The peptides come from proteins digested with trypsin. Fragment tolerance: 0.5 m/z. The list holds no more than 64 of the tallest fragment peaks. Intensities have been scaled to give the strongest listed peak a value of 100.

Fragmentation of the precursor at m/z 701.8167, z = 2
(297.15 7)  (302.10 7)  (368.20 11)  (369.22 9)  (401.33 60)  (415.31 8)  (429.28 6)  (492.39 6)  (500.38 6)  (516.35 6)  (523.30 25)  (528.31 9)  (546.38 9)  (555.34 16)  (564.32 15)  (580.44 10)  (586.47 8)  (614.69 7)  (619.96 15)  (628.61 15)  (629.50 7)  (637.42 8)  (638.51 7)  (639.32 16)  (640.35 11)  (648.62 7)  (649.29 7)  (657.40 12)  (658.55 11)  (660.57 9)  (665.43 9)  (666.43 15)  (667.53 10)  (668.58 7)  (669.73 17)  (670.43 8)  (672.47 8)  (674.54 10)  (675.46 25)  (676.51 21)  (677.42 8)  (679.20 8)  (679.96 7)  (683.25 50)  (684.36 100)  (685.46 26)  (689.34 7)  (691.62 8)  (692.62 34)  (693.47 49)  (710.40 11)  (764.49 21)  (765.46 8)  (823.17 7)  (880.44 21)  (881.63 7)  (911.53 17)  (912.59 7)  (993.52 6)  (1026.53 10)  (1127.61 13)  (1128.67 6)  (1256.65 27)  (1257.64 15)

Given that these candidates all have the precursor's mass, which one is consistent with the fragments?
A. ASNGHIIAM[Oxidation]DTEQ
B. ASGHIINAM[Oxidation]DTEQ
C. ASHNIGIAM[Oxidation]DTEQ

C, ASHNIGIAM[Oxidation]DTEQ.

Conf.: 99%
Identified fragments: y4 (492.39); b5 (523.30); b11++ (564.32); b6 (580.44); y5 (639.32); a7 (665.43); y12++ (666.43); b7-H2O (675.46); prec-H2O++ (692.62); y6 (710.40); b8 (764.49); b8 iso1 (765.46); y8 (880.44); y8 iso1 (881.63); b9 (911.53); b9 iso1 (912.59); y9 (993.52); b10 (1026.53); b11 (1127.61); b11 iso1 (1128.67); b12 (1256.65); b12 iso1 (1257.64)